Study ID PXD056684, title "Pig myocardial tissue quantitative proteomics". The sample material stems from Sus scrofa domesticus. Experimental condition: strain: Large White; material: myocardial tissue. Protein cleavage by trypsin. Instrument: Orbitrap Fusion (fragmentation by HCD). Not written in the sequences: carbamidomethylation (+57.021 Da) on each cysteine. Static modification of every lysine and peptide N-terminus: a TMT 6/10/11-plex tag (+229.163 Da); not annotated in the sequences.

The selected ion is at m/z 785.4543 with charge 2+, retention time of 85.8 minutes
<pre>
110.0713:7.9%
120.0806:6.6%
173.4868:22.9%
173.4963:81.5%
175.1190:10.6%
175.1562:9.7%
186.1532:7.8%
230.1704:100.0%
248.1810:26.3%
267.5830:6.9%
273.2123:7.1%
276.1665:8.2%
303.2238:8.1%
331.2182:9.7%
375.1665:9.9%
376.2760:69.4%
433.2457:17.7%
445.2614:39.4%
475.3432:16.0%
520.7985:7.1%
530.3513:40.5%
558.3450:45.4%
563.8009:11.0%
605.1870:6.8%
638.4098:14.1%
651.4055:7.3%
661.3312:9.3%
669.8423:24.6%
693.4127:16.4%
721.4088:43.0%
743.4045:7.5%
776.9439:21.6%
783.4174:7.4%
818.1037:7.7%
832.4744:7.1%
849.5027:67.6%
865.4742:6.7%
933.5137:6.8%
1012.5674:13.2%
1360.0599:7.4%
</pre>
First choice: TNLYPNYVK, probability 99%
Mods: only the fixed ones | Formula: C68[13C]8H118N14[15N]2O19 | Mass error: -1.8 ppm | Bonds covered: 7 of 8 | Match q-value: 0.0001 | Residues whose order the peaks leave open: P5-N6
Fragment matches: 376.2760 y(1) +K, 475.3432 y(2) +V, 638.4098 y(3) +Y, 849.5027 y(5) +PN, 1012.5674 y(6) +Y, 331.2182 b(1) +T, 445.2614 b(2) +N, 558.3450 b(3) +L, 721.4088 b(4) +Y, 832.4744 y(5)-17, 303.2238 a(1), 530.3513 a(3), 693.4127 a(4), 776.9439 p-17^2+, 375.1665 int(YPN), 230.1704 tag ion